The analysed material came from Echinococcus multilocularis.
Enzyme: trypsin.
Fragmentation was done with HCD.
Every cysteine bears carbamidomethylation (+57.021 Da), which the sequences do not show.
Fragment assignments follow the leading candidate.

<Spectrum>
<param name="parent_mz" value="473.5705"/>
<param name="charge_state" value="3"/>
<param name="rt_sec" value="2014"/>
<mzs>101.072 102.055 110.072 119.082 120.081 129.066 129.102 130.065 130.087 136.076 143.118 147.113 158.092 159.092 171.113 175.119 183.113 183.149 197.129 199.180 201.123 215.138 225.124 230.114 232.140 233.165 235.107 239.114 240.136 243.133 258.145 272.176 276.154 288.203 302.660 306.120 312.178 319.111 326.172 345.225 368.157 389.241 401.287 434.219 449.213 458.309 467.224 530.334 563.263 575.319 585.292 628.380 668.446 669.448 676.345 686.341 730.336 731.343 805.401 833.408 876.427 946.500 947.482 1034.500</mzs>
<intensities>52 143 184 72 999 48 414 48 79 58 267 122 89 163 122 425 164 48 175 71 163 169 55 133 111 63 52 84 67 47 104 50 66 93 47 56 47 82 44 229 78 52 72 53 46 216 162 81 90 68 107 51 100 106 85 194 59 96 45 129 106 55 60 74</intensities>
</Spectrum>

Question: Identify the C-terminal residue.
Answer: Lysine, K.

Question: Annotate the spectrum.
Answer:
y1+ 147.113
y2+ 276.154
y3+ 389.241
y4+ 575.319
y6+ 805.401
b2+ 239.114
b3+ 368.157
b4+ 467.224
y1-H2O+ 129.102
y1-NH3+ 130.087
y2-H2O+ 258.145
y5-H2O+ 686.341
b4-H2O+ 449.213
immonium E 102.055
immonium H 110.072
immonium F 120.081
immonium W 159.092

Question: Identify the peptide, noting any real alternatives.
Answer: HTEVFTEWLEK
Match confidence: 99%
Alternatives: n/a